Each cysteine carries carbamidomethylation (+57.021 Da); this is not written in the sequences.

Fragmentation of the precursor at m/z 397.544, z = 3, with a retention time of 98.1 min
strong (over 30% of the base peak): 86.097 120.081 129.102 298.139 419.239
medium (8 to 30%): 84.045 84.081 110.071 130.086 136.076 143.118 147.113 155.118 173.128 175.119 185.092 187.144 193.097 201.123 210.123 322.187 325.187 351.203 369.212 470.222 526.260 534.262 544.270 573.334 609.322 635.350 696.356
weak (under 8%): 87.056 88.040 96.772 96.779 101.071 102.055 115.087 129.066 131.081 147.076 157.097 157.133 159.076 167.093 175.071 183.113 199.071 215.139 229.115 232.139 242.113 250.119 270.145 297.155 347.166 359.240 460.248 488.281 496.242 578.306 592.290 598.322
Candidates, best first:
#1 SSKPGSIDPFR [0.99]
Modified residues: none; Formula: C52H83N15O17; Share of listed intensity explained: 41%; Cleavages seen: 6 of 10; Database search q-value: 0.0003; Neutral mass: 1189.610 Da; Specificity: one end was not made by the enzyme
Ion assignments: 84.081 (Imm-K-17), 86.097 (Imm-L/I), 88.040 (Imm-D), 120.081 (Imm-F), 147.076 (a2), 175.071 (b2), 175.119 (y1), 210.123 (y3^2), 242.113 (int PGS), 322.187 (y2), 419.239 (y3), 470.222 (int PGSID), 526.260 (b6-18), 534.262 (y4), 544.270 (b6)

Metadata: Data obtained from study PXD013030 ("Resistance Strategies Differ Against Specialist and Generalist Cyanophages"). The enzyme used for digestion was trypsin. Fragmentation: HCD; instrument: Q Exactive.